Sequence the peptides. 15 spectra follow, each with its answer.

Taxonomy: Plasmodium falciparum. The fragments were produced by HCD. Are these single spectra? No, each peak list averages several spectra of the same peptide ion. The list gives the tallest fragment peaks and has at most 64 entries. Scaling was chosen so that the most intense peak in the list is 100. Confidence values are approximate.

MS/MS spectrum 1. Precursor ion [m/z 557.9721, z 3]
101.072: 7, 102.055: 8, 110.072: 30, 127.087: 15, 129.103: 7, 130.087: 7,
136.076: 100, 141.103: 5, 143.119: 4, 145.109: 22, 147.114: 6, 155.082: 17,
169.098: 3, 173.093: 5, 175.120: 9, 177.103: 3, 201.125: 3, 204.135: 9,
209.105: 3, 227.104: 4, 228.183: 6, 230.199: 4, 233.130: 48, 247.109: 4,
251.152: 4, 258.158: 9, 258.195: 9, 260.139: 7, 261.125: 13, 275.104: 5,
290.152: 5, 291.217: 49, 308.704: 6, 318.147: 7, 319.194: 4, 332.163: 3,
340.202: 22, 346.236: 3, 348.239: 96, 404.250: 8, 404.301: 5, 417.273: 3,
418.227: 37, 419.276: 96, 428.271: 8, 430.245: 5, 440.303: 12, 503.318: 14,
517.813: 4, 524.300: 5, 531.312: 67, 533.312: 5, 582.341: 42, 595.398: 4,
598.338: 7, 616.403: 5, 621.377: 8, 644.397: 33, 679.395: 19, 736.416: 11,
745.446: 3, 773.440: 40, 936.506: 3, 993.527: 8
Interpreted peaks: 291.217 -> y1; 348.239 -> y2; 419.276 -> y3; 582.341 -> y4; 679.395 -> y5; 340.202 -> y5²⁺; 736.416 -> y6; 258.195 -> b1; 418.227 -> b2; 531.312 -> b3; 644.397 -> b4; 773.440 -> b5; 936.506 -> b6; 993.527 -> b7; 230.199 -> a1; 503.318 -> a3; 616.403 -> a4; 745.446 -> a5; 127.087 -> GP-CO internal; 155.082 -> GP internal; 233.130 -> PY-CO internal; 261.125 -> PY internal; 318.147 -> YGP internal; 332.163 -> PYA internal; 102.055 -> immonium E; 136.076 -> immonium Y; 145.109 -> tag ion
ID: (itraq4)-LC(cam)LIEYGPYAGK(itraq4), 0.99
Calculated mass: 1670.8945 Da | Explained intensity: 77%

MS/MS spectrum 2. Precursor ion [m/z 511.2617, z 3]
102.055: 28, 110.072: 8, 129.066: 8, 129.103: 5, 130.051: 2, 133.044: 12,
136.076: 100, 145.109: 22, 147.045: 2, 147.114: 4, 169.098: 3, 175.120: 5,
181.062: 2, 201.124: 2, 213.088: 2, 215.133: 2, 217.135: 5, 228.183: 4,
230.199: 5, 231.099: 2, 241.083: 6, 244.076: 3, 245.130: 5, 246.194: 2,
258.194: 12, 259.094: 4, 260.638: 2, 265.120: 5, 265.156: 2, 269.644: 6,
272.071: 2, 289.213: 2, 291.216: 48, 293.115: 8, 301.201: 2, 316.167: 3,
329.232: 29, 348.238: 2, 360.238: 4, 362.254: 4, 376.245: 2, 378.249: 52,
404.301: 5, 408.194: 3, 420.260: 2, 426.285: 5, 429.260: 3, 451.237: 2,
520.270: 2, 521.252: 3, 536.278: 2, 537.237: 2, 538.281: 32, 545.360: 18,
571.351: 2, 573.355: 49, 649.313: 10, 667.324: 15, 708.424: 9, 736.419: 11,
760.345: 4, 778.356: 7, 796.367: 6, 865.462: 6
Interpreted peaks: 291.216 -> y1; 378.249 -> y2; 538.281 -> y3; 269.644 -> y3²⁺; 667.324 -> y4; 796.367 -> y5; 258.194 -> b1; 329.232 -> b2; 426.285 -> b3; 573.355 -> b4; 736.419 -> b5; 865.462 -> b6; 360.238 -> y2-H2O; 520.270 -> y3-H2O; 521.252 -> y3-NH3; 260.638 -> y3-H2O²⁺; 649.313 -> y4-H2O; 778.356 -> y5-H2O; 230.199 -> a1; 545.360 -> a4; 708.424 -> a5; 169.098 -> AP internal; 217.135 -> PF-CO internal; 231.099 -> EE-CO internal; 241.083 -> EE-H2O internal; 245.130 -> PF internal; 259.094 -> EE internal; 265.120 -> YE-CO internal; 293.115 -> YE internal; 316.167 -> APF internal; 408.194 -> PFY internal; 537.237 -> PFYE internal; 102.055 -> immonium E; 133.044 -> immonium C(cam); 136.076 -> immonium Y; 145.109 -> tag ion
ID: (itraq4)-IAPFYEEC(cam)SK(itraq4), 0.99
Calculated mass: 1530.7632 Da | Explained intensity: 86%

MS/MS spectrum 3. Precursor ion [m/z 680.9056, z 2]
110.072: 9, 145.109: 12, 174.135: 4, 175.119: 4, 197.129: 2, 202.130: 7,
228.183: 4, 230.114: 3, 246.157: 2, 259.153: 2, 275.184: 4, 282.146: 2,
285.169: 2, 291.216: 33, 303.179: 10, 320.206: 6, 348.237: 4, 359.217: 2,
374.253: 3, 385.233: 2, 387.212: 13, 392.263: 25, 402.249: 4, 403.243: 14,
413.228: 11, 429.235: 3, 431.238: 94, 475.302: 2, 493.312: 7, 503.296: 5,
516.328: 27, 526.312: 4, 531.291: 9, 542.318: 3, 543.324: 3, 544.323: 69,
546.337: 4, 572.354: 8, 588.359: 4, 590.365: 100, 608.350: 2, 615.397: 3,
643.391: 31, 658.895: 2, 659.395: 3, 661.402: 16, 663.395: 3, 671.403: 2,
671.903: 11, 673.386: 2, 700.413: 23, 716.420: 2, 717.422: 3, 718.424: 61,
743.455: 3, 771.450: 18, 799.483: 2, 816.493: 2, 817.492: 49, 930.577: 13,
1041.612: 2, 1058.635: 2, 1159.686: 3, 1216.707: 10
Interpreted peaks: 291.216 -> y1; 392.263 -> y2; 493.312 -> y3; 590.365 -> y4; 661.402 -> y5; 718.424 -> y6; 817.492 -> y7; 930.577 -> y8; 1058.635 -> y9; 1159.686 -> y10; 202.130 -> b1; 303.179 -> b2; 431.238 -> b3; 544.323 -> b4; 643.391 -> b5; 700.413 -> b6; 771.450 -> b7; 374.253 -> y2-H2O; 475.302 -> y3-H2O; 572.354 -> y4-H2O; 799.483 -> y7-H2O; 1041.612 -> y9-NH3; 285.169 -> b2-H2O; 413.228 -> b3-H2O; 526.312 -> b4-H2O; 174.135 -> a1; 275.184 -> a2; 403.243 -> a3; 516.328 -> a4; 615.397 -> a5; 743.455 -> a7; 671.903 -> precursor-H2O²⁺; 230.114 -> TQ internal; 145.109 -> tag ion
ID: (itraq4)-GTQIVGAPTTK(itraq4), 0.99
Calculated mass: 1359.7965 Da | Explained intensity: 85%

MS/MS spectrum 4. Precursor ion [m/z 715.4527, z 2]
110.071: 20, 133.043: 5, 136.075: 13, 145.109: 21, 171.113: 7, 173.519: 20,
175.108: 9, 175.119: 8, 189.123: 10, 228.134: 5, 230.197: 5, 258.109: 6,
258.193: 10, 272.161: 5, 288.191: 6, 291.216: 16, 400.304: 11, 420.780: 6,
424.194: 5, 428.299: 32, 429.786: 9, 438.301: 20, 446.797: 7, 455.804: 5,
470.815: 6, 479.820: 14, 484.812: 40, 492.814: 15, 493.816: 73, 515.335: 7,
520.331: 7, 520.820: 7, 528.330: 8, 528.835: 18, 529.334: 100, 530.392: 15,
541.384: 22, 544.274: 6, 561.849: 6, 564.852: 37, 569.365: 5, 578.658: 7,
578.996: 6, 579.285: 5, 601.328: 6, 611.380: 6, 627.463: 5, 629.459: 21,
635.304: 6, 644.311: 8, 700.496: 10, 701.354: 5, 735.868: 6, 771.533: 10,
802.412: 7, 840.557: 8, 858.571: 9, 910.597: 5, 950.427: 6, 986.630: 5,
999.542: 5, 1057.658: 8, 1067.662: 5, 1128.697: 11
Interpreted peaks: 189.123 -> y2; 530.392 -> b2; 629.459 -> b3; 700.496 -> b4; 771.533 -> b5; 858.571 -> b6; 429.786 -> b6²⁺; 986.630 -> b7; 493.816 -> b7²⁺; 1057.658 -> b8; 529.334 -> b8²⁺; 1128.697 -> b9; 564.852 -> b9²⁺; 171.113 -> y2-H2O; 840.557 -> b6-H2O; 420.780 -> b6-H2O²⁺; 484.812 -> b7-H2O²⁺; 520.331 -> b8-H2O²⁺; 520.820 -> b8-NH3²⁺; 145.109 -> tag ion
ID: (itraq4)-K(itraq4)LVAASQAALGL, 0.98
Calculated mass: 1428.8908 Da | Explained intensity: 51%

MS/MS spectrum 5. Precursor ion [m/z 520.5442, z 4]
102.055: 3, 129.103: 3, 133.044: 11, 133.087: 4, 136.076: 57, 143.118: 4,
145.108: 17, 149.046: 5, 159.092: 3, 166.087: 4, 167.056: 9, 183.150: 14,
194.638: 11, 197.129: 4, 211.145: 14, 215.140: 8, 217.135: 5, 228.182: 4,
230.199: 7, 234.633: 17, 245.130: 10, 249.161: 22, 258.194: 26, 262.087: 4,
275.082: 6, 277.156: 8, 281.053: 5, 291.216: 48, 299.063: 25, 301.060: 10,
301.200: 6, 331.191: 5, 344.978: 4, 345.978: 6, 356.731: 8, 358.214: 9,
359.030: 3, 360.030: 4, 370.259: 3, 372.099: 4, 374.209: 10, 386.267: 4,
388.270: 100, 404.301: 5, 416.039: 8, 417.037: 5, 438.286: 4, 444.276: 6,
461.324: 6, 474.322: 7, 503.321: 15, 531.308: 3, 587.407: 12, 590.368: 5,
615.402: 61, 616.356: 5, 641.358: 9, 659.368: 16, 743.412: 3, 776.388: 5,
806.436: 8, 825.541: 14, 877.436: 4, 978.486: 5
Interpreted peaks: 291.216 -> y1; 388.270 -> y2; 194.638 -> y2²⁺; 616.356 -> y4; 776.388 -> y5; 877.436 -> y6; 978.486 -> y7; 258.194 -> b1; 615.402 -> b4; 825.541 -> b6; 370.259 -> y2-H2O; 230.199 -> a1; 474.322 -> a3; 587.407 -> a4; 183.150 -> LP-CO internal; 197.129 -> IT-H2O internal; 211.145 -> LP internal; 215.140 -> IT internal; 217.135 -> PF-CO internal; 245.130 -> PF internal; 249.161 -> LY-CO internal; 262.087 -> TC(cam) internal; 275.082 -> C(cam)N internal; 277.156 -> LY internal; 358.214 -> PFL internal; 374.209 -> PLY internal; 133.044 -> immonium C(cam); 136.076 -> immonium Y; 145.108 -> tag ion
ID: (itraq4)-IPFLPLYITTC(cam)NNPK(itraq4), 0.99
Calculated mass: 2078.1478 Da | Explained intensity: 69%

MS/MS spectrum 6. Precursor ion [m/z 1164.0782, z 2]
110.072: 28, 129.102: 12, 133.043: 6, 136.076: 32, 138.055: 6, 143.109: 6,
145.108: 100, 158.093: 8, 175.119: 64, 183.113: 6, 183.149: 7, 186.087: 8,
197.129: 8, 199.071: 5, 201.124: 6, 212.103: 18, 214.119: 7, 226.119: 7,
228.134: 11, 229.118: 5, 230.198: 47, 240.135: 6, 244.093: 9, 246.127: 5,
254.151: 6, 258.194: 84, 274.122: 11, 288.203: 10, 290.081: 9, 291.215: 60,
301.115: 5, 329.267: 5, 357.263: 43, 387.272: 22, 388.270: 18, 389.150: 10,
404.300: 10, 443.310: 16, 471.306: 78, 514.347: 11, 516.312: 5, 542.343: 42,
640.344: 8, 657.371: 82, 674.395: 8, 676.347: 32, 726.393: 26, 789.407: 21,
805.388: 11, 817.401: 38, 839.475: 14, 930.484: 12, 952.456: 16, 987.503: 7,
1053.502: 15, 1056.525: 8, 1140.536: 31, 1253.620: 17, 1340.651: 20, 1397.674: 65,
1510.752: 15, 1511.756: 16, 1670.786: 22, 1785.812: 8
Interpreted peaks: 175.119 -> y1; 288.203 -> y2; 387.272 -> y3; 516.312 -> y4; 676.347 -> y5; 805.388 -> y6; 952.456 -> y7; 1053.502 -> y8; 1140.536 -> y9; 1253.620 -> y10; 1340.651 -> y11; 1397.674 -> y12; 1510.752 -> y13; 1670.786 -> y14; 1785.812 -> y15; 258.194 -> b1; 357.263 -> b2; 471.306 -> b3; 542.343 -> b4; 657.371 -> b5; 817.401 -> b6; 930.484 -> b7; 987.503 -> b8; 158.093 -> y1-NH3; 640.344 -> b5-NH3; 1056.525 -> b9-H2O; 230.198 -> a1; 329.267 -> a2; 443.310 -> a3; 514.347 -> a4; 789.407 -> a6; 183.113 -> SL-H2O internal; 186.087 -> NA internal; 201.124 -> SL internal; 214.119 -> VN internal; 229.118 -> EV internal; 246.127 -> C(cam)I-CO internal; 274.122 -> C(cam)I internal; 290.081 -> EC(cam) internal; 301.115 -> NAD internal; 389.150 -> DC(cam)I internal; 133.043 -> immonium C(cam); 145.108 -> tag ion; 1511.756 -> y13 M+1
ID: (itraq4)-IVNADC(cam)IGSLSTFEC(cam)EVIR, 0.99
Calculated mass: 2326.1419 Da | Explained intensity: 78%

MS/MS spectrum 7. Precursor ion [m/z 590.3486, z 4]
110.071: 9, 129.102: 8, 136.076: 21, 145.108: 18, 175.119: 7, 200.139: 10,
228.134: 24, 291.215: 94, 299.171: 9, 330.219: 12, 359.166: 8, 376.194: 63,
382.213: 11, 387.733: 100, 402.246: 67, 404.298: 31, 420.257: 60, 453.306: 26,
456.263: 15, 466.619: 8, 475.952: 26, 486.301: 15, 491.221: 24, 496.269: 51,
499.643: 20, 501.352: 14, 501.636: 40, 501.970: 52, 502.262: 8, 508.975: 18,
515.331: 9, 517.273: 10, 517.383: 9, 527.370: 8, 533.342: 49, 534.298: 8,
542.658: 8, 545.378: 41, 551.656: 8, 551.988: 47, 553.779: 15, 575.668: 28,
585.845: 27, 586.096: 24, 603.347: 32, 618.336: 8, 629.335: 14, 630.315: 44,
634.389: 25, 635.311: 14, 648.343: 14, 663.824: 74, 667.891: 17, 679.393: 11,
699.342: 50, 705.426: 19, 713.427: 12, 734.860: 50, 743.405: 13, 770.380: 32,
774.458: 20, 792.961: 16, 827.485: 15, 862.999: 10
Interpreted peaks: 291.215 -> y1; 420.257 -> y2; 533.342 -> y3; 634.389 -> y4; 705.426 -> y5; 667.891 -> y9²⁺; 792.961 -> y11²⁺; 330.219 -> b3²⁺; 774.458 -> b4; 387.733 -> b4²⁺; 456.263 -> b5²⁺; 713.427 -> b8²⁺; 475.952 -> b8³⁺; 508.975 -> b9³⁺; 827.485 -> b10²⁺; 551.988 -> b10³⁺; 862.999 -> b11²⁺; 575.668 -> b11³⁺; 402.246 -> y2-H2O; 515.331 -> y3-H2O; 585.845 -> precursor-H2O⁴⁺; 586.096 -> precursor-NH3⁴⁺; 517.273 -> K(itraq4)ED internal; 110.071 -> immonium H; 145.108 -> tag ion
ID: (itraq4)-LK(itraq4)EDHIK(itraq4)EVEATLEK(itraq4), 0.99
Calculated mass: 2357.3653 Da | Explained intensity: 45%

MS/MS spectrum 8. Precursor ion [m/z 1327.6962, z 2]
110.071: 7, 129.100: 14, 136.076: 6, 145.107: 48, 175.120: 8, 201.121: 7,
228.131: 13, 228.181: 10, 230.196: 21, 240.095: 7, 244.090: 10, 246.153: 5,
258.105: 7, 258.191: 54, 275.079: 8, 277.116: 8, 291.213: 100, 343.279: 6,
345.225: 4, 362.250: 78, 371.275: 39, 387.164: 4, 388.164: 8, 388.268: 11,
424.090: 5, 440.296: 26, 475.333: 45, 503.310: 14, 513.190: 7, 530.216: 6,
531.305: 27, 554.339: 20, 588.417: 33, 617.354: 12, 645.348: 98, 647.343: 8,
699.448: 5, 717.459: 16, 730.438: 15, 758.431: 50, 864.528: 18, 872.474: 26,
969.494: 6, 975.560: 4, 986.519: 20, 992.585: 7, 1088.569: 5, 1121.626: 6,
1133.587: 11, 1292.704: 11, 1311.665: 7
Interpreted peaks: 291.213 -> y1; 362.250 -> y2; 475.333 -> y3; 588.417 -> y4; 717.459 -> y5; 864.528 -> y6; 992.585 -> y7; 1121.626 -> y8; 258.191 -> b1; 371.275 -> b2; 531.305 -> b3; 645.348 -> b4; 758.431 -> b5; 872.474 -> b6; 986.519 -> b7; 1133.587 -> b8; 345.225 -> y2-NH3; 699.448 -> y5-H2O; 975.560 -> y7-NH3; 969.494 -> b7-NH3; 230.196 -> a1; 343.279 -> a2; 503.310 -> a3; 617.354 -> a4; 730.438 -> a5; 228.131 -> NI internal; 240.095 -> EQ-H2O internal; 244.090 -> NE internal; 258.105 -> EQ internal; 275.079 -> C(cam)N internal; 277.116 -> FE internal; 388.164 -> IC(cam)N internal; 145.107 -> tag ion
ID: (itraq4)-LIC(cam)NINNFQTGNEQFELLAK(itraq4), 0.99
Calculated mass: 2653.3778 Da | Explained intensity: 83%

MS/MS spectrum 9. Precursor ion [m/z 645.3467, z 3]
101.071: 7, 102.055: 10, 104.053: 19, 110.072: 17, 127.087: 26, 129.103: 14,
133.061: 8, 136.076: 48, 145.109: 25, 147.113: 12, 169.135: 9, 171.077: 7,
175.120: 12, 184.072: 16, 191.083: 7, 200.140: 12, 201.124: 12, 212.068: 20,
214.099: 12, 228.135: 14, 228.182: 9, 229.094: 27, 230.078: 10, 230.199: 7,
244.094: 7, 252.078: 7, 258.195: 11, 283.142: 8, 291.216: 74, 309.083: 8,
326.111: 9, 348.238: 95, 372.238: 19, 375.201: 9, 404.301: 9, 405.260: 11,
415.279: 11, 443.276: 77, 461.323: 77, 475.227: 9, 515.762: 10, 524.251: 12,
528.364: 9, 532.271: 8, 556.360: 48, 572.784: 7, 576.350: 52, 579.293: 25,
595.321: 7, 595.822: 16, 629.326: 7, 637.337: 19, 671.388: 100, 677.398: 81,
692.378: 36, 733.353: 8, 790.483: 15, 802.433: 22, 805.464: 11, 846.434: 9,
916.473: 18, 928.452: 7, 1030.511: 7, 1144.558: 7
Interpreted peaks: 291.216 -> y1; 348.238 -> y2; 461.323 -> y3; 576.350 -> y4; 677.398 -> y5; 790.483 -> y6; 258.195 -> b1; 372.238 -> b2; 443.276 -> b3; 556.360 -> b4; 671.388 -> b5; 802.433 -> b6; 916.473 -> b7; 1030.511 -> b8; 1144.558 -> b9; 230.199 -> a1; 415.279 -> a3; 528.364 -> a4; 200.140 -> NL-CO internal; 228.135 -> NL internal; 229.094 -> NN internal; 104.053 -> immonium M; 145.109 -> tag ion
ID: (itraq4)-INAIDMNNNLTDLGK(itraq4), 0.99
Calculated mass: 1933.0182 Da | Explained intensity: 62%

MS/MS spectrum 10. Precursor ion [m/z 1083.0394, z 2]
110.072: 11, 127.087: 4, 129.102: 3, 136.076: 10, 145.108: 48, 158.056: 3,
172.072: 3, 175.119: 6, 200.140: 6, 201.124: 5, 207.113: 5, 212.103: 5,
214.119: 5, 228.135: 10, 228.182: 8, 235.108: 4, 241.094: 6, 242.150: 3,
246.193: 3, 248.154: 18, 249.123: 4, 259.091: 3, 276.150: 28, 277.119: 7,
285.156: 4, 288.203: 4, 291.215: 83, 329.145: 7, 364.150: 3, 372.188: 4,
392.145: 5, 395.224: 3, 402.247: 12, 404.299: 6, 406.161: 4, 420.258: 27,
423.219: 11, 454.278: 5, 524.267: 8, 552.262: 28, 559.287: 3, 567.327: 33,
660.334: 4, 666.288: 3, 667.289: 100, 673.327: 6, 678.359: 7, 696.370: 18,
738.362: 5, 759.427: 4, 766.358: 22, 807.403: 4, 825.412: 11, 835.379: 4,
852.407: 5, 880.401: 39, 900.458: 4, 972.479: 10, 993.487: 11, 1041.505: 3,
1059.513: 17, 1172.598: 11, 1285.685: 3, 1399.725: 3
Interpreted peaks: 291.215 -> y1; 420.258 -> y2; 567.327 -> y3; 696.370 -> y4; 825.412 -> y5; 972.479 -> y6; 1059.513 -> y7; 1172.598 -> y8; 1285.685 -> y9; 1399.725 -> y10; 276.150 -> b1; 423.219 -> b2; 552.262 -> b3; 667.289 -> b4; 766.358 -> b5; 880.401 -> b6; 993.487 -> b7; 402.247 -> y2-H2O; 678.359 -> y4-H2O; 1041.505 -> y7-H2O; 248.154 -> a1; 395.224 -> a2; 524.267 -> a3; 738.362 -> a5; 852.407 -> a6; 200.140 -> NI-CO internal; 201.124 -> LS internal; 207.113 -> SF-CO internal; 214.119 -> VN internal; 228.135 -> NI internal; 235.108 -> SF internal; 249.123 -> FE-CO internal; 259.091 -> EE internal; 277.119 -> FE internal; 329.145 -> DVN internal; 364.150 -> SFE internal; 392.145 -> FED internal; 406.161 -> FEE internal; 145.108 -> tag ion
ID: (itraq4)-MFEDVNILSFEEFEK(itraq4), 0.99
Calculated mass: 2164.0642 Da | Explained intensity: 84%

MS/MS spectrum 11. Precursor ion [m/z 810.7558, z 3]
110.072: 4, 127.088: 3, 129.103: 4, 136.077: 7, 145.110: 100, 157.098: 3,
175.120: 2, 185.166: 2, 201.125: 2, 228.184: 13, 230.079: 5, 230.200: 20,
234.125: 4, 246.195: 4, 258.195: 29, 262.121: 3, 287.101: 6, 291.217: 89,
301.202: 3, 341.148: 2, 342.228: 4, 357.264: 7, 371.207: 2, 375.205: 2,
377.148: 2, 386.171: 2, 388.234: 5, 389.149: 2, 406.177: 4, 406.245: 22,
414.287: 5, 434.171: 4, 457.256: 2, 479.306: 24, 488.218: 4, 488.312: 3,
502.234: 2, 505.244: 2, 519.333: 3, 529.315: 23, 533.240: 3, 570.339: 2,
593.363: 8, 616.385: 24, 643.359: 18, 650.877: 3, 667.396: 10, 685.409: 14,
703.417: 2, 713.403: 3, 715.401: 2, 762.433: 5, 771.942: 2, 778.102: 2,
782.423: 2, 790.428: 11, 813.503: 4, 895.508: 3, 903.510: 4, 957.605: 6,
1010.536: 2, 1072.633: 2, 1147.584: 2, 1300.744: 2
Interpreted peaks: 291.217 -> y1; 406.245 -> y2; 519.333 -> y3; 616.385 -> y4; 258.195 -> b1; 357.264 -> b2; 414.287 -> b3; 529.315 -> b4; 643.359 -> b5; 790.428 -> b6; 903.510 -> b7; 1147.584 -> b9; 388.234 -> y2-H2O; 685.409 -> y5-H3PO4; 957.605 -> y6-H3PO4; 479.306 -> y6-H3PO4²⁺; 1072.633 -> y7-H3PO4; 593.363 -> y8-H3PO4²⁺; 1300.744 -> y9-H3PO4; 650.877 -> y9-H3PO4²⁺; 715.401 -> y10-H3PO4²⁺; 771.942 -> y11-H3PO4²⁺; 230.200 -> a1; 762.433 -> a6; 778.102 -> precursor-H3PO4³⁺; 129.103 -> VG-CO internal; 157.098 -> VG internal; 230.079 -> DN internal; 234.125 -> NF-CO internal; 262.121 -> NF internal; 287.101 -> GDN internal; 375.205 -> NFL internal; 377.148 -> DNF internal; 386.171 -> VGDN internal; 434.171 -> GDNF internal; 145.110 -> tag ion
ID: (itraq4)-IVGDNFLEDLDK(itraq4)S(ph)PIDK(itraq4), 0.99
Calculated mass: 2429.2456 Da | Explained intensity: 82%

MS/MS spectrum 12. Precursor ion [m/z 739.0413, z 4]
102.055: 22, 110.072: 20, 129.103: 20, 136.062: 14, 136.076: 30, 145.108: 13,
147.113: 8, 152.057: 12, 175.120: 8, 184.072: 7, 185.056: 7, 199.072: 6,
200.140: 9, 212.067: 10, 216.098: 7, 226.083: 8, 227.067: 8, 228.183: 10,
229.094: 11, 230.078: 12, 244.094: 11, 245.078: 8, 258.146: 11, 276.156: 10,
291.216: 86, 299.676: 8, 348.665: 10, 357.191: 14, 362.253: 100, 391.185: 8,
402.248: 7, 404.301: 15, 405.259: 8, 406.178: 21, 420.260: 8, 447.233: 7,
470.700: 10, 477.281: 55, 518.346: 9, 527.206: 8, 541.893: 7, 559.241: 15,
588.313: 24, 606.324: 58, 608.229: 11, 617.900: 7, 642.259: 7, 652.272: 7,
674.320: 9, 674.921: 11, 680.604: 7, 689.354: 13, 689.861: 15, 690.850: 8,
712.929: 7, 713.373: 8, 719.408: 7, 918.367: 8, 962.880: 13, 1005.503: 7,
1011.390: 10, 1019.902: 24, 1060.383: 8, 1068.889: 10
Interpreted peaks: 291.216 -> y1; 362.253 -> y2; 477.281 -> y3; 606.324 -> y4; 719.408 -> y5; 1005.503 -> y8; 348.665 -> b4²⁺; 406.178 -> b5²⁺; 470.700 -> b6²⁺; 608.229 -> b8²⁺; 588.313 -> y4-H2O; 918.367 -> y15-H2O²⁺; 299.676 -> b4-H3PO4²⁺; 713.373 -> b5-H3PO4; 357.191 -> b5-H3PO4²⁺; 559.241 -> b8-H3PO4²⁺; 652.272 -> b10-H3PO4²⁺; 1068.889 -> b17-H3PO4²⁺; 216.098 -> NE-CO internal; 226.083 -> NE-H2O internal; 227.067 -> DE-H2O internal; 230.078 -> DN internal; 244.094 -> NE internal; 245.078 -> DE internal; 102.055 -> immonium E; 110.072 -> immonium H; 145.108 -> tag ion
ID: (itraq4)-IRS(ph)DDEC(cam)DADS(ph)HNEGDNIEDAK(itraq4), 0.99
Calculated mass: 2952.1362 Da | Explained intensity: 59%

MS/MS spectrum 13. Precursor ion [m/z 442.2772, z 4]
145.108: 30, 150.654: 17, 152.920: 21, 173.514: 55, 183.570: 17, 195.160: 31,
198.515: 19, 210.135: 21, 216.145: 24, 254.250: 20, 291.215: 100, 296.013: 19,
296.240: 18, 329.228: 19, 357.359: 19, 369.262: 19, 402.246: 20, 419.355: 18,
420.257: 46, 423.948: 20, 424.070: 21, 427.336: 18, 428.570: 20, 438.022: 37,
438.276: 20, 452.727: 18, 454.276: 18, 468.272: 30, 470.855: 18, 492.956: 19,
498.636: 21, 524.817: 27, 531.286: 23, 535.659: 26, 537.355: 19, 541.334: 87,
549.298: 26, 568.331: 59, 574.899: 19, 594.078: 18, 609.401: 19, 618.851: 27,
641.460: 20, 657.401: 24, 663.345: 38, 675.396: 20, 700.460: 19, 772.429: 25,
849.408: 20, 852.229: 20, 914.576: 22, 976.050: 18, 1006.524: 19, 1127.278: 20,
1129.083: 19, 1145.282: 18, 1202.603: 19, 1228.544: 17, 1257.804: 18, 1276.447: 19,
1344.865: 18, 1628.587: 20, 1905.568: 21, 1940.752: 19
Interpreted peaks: 291.215 -> y1; 420.257 -> y2; 549.298 -> y3; 663.345 -> y4; 468.272 -> y5²⁺; 524.817 -> y6²⁺; 568.331 -> y7²⁺; 618.851 -> y8²⁺; 675.396 -> y9²⁺; 609.401 -> b7²⁺; 402.246 -> y2-H2O; 531.286 -> y3-H2O; 700.460 -> b4-H2O; 438.022 -> precursor-NH3⁴⁺; 145.108 -> tag ion; 438.276 -> precursor-NH3⁴⁺ M+1
ID: (itraq4)-K(itraq4)LTSIK(itraq4)NEEK(itraq4), 0.99
Calculated mass: 1765.0797 Da | Explained intensity: 34%

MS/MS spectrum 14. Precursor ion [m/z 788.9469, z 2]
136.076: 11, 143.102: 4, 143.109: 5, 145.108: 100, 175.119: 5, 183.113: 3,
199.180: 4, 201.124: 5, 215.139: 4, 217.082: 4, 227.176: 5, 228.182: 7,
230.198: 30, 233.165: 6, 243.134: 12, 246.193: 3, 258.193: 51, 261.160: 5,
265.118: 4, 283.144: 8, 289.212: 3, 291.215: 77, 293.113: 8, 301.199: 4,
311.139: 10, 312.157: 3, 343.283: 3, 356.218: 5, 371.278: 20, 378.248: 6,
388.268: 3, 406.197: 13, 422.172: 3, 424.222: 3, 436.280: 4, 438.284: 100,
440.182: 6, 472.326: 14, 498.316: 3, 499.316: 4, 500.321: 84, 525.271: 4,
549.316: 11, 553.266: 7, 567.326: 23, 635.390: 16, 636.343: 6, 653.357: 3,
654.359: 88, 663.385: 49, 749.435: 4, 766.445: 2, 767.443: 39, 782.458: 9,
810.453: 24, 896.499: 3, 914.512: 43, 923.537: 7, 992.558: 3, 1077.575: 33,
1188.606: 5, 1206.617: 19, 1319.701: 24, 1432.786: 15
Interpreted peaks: 291.215 -> y1; 438.284 -> y2; 567.326 -> y3; 654.359 -> y4; 767.443 -> y5; 914.512 -> y6; 1077.575 -> y7; 1206.617 -> y8; 1319.701 -> y9; 258.193 -> b1; 371.278 -> b2; 500.321 -> b3; 663.385 -> b4; 810.453 -> b5; 923.537 -> b6; 549.316 -> y3-H2O; 636.343 -> y4-H2O; 749.435 -> y5-H2O; 896.499 -> y6-H2O; 1188.606 -> y8-H2O; 992.558 -> b7-H2O; 230.198 -> a1; 343.283 -> a2; 472.326 -> a3; 635.390 -> a4; 782.458 -> a5; 183.113 -> IS-H2O internal; 201.124 -> IS internal; 215.139 -> LE-CO internal; 217.082 -> SE internal; 233.165 -> FI-CO internal; 243.134 -> LE internal; 261.160 -> FI internal; 265.118 -> EY-CO internal; 283.144 -> YF-CO internal; 293.113 -> EY internal; 311.139 -> YF internal; 406.197 -> LEY internal; 422.172 -> EYF-H2O internal; 424.222 -> YFI internal; 440.182 -> EYF internal; 553.266 -> LEYF internal; 136.076 -> immonium Y; 145.108 -> tag ion
ID: (itraq4)-ILEYFISEFK(itraq4), 0.99
Calculated mass: 1575.8792 Da | Explained intensity: 91%

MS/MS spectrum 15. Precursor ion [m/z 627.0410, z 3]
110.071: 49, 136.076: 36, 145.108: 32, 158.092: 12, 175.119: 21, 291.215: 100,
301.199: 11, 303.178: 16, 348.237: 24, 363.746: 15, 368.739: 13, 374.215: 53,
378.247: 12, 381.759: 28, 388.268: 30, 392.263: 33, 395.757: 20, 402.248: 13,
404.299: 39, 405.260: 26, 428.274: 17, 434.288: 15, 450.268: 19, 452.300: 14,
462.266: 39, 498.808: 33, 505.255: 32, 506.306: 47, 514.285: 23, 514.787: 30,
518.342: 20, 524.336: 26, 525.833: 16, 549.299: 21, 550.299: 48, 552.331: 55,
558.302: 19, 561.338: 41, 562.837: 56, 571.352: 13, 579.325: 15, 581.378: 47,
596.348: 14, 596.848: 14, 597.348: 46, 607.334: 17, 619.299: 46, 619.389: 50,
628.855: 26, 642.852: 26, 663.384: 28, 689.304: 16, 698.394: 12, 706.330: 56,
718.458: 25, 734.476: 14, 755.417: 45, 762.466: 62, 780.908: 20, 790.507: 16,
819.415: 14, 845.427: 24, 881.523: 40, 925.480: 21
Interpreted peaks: 291.215 -> y1; 392.263 -> y2; 506.306 -> y3; 619.389 -> y4; 718.458 -> y5; 881.523 -> y6; 405.260 -> b2; 552.331 -> b3; 762.466 -> b5; 450.268 -> b6²⁺; 524.336 -> a3; 734.476 -> a5; 110.071 -> immonium H; 136.076 -> immonium Y; 145.108 -> tag ion
ID: (itraq4)-IFFPLHVYVINTK(itraq4), 0.99
Calculated mass: 1878.1011 Da | Explained intensity: 33%